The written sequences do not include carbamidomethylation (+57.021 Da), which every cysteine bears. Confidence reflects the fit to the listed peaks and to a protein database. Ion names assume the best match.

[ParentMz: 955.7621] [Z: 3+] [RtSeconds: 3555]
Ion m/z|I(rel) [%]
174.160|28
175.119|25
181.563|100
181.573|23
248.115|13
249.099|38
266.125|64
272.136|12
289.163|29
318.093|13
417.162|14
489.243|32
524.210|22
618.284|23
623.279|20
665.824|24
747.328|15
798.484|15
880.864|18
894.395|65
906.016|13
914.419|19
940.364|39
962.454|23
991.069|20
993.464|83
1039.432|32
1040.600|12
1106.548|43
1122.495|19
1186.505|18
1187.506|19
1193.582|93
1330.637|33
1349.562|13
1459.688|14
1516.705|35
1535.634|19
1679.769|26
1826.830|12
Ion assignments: 175.119 (y1), 248.115 (b2-H2O), 249.099 (b2-NH3), 266.125 (b2), 272.136 (y2-NH3), 289.163 (y2), 318.093 (internal SDD), 417.162 (internal VSDD), 489.243 (y4), 524.210 (b4), 618.284 (y5), 623.279 (b5), 665.824 (y11^2+), 747.328 (y6), 894.395 (y7), 940.364 (b8), 993.464 (y8), 1039.432 (b9), 1106.548 (y9), 1186.505 (b10), 1187.506 (b10 isotope), 1193.582 (y10), 1330.637 (y11), 1349.562 (b11), 1459.688 (y12), 1516.705 (y13), 1535.634 (b13), 1679.769 (y14), 1826.830 (y15)
ID: HQEEVSDDVFYGEHSIVFEEAENR
Assignment confidence: secure
Modifications: none
Elemental formula: C124H177N33O46
Theoretical neutral mass: 2864.2525 Da
Explained intensity: 75%
Bonds covered: 18 of 23
Protein match: Ornithine carbamoyltransferase (ARG3, P05150)
Position in protein: 293-316
Taxon: Saccharomyces cerevisiae
Neutral mass: 2864.264 Da
Residues whose order the peaks leave open: H1-Q2, S6-D8, A21-E22

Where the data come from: Sample origin: Saccharomyces cerevisiae. Experimental condition: material: cells; medium: medium lacking leucine and uracil. Proteins were proteolysed with trypsin. Fragmentation by HCD; spectra measured on Orbitrap Eclipse.